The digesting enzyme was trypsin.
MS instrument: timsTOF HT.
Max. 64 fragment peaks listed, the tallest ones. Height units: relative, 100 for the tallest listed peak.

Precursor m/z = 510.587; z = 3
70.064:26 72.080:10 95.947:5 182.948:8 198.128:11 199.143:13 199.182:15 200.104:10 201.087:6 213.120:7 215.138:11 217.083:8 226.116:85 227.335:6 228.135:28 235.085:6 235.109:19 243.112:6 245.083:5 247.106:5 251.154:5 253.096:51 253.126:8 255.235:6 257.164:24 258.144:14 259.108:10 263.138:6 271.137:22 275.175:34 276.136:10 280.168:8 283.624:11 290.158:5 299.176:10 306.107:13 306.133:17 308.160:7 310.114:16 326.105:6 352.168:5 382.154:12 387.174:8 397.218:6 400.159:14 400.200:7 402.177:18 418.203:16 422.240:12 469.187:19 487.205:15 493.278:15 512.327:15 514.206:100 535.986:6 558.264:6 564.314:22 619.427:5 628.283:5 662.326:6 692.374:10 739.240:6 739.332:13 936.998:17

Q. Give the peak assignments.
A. 275.175 is y2 +QK, 422.240 is y3 +F, 493.278 is y4 +A, 564.314 is y5 +A, 692.374 is y6 +Q, 253.096 is b2 +HD, 400.159 is b3 +F, 514.206 is b4 +N, 306.133 is b5^2 +P, 257.164 is y2-H2O, 258.144 is y2-NH3, 235.085 is b2-H2O, 382.154 is b3-H2O, 70.064 is Imm-P, 72.080 is Imm-V

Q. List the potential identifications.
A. HDFNPQVQAAFQK [0.99]

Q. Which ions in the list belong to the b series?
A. b2, b3, b4 and b5.

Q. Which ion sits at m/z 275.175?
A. Peak at m/z 275.175, assigned y2: the last 2 residues (QK), charge 1+.

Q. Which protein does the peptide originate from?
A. Hemoglobin subunit beta-A/B (HBB, P07412, Felis catus), residues 120 to 132; the same sequence is also encoded elsewhere (other genes: 1).